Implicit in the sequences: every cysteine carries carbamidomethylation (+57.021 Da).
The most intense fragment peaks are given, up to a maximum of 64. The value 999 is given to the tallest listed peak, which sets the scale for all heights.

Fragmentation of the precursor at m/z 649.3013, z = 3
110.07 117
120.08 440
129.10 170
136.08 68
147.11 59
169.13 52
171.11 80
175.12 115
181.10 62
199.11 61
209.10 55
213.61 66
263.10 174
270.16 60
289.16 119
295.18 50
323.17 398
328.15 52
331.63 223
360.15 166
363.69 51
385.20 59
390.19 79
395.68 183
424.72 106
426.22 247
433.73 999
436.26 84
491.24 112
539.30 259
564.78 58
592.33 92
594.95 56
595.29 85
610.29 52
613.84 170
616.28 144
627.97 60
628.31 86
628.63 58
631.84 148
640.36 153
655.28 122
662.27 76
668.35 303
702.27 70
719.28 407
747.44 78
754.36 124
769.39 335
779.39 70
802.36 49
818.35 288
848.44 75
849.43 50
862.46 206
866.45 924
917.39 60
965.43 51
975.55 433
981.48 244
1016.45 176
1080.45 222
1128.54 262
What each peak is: 175.12 = y(1) +R, 289.16 = y(2) +N, 426.22 = y(3) +H, 213.61 = y(3)^2, 539.30 = y(4) +I, 270.16 = y(4)^2, 668.35 = y(5) +E, 769.39 = y(6) +T, 385.20 = y(6)^2, 866.45 = y(7) +P, 433.73 = y(7)^2, 981.48 = y(8) +D, 491.24 = y(8)^2, 1128.54 = y(9) +F, 564.78 = y(9)^2, 616.28 = y(16)^3, 662.27 = b(6), 719.28 = b(7) +G, 818.35 = b(8) +V, 965.43 = b(9) +F, 1080.45 = b(10) +D, 848.44 = y(7)-H2O, 849.43 = y(7)-NH3, 424.72 = y(7)-H2O^2, 655.28 = b(7)-CH4SO, 702.27 = b(7)-NH3, 754.36 = b(8)-CH4SO, 1016.45 = b(10)-CH4SO, 169.13 = a(2), 627.97 = parent-CH4SO^3, 171.11 = internal PT-CO, 181.10 = internal PT-H2O, 199.11 = internal PT, 263.10 = internal FD, 328.15 = internal PTE, 110.07 = H immonium, 120.08 = F immonium, 628.31 = parent-CH4SO^3+i
Likeliest peptide: VPM[Oxidation]GNM[Oxidation]GVFDPTEIHNR
Confidence: probable, 95%
Other candidates: none close
Formula: C82H128N24O27S2 | Error: -0.1 ppm | Share of listed intensity explained: 69% | Backbone bonds with an ion: 12 of 16 | Residues whose order the peaks leave open: P2-M6

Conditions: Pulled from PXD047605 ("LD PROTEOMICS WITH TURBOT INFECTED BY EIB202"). Sample organism: Scophthalmus maximus. The sample: material: liver lipid droplets; time: 48 hours post-injection; treatment: PBS injection (control). The proteins underwent trypsin digestion. Mass spectrometer Q Exactive HF, fragmentation HCD.